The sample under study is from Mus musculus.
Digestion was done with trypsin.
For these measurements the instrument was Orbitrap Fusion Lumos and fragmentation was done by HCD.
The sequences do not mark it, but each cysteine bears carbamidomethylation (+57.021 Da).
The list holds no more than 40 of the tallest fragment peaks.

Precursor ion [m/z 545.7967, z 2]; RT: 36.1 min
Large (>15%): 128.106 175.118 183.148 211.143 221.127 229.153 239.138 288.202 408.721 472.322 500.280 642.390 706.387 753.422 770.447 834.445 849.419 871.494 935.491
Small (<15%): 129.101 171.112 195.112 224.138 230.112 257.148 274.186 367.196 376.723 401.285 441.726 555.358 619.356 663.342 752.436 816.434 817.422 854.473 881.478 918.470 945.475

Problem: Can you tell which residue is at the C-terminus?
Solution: Arginine (R)

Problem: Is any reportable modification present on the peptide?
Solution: The answer is yes: acetylation on the N-terminus and oxidation on M5.

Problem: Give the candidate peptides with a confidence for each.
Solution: [+42.0106]-LTQSM[+15.9949]AIIR, 0.85

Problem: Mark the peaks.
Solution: a1 = 128.106; y1 = 175.118; a2 = 229.153; TQ internal = 230.112; b2-H2O = 239.138; b2 = 257.148; y2 = 288.202; b3-H2O = 367.196; y3 = 401.285; y7-H2O++ = 408.721; y4 = 472.322; y5-CH4SO = 555.358; y5 = 619.356; y6-CH4SO = 642.390; y6 = 706.387; y7-CH4SO = 770.447; y7-H2O = 816.434; y7-NH3 = 817.422; y7 = 834.445; y8-CH4SO = 871.494; y8-NH3 = 918.470; y8 = 935.491

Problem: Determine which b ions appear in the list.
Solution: b2.

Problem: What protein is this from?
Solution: Glutathione S-transferase class-mu 26 kDa isozyme (P08515, Schistosoma japonicum), residues 65 to 73.

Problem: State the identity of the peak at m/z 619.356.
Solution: m/z 619.356 = y5; the last 5 residues (MAIIR), charge 1+.

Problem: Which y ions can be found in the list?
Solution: y1, y2, y3, y4, y5, y6, y7 and y8.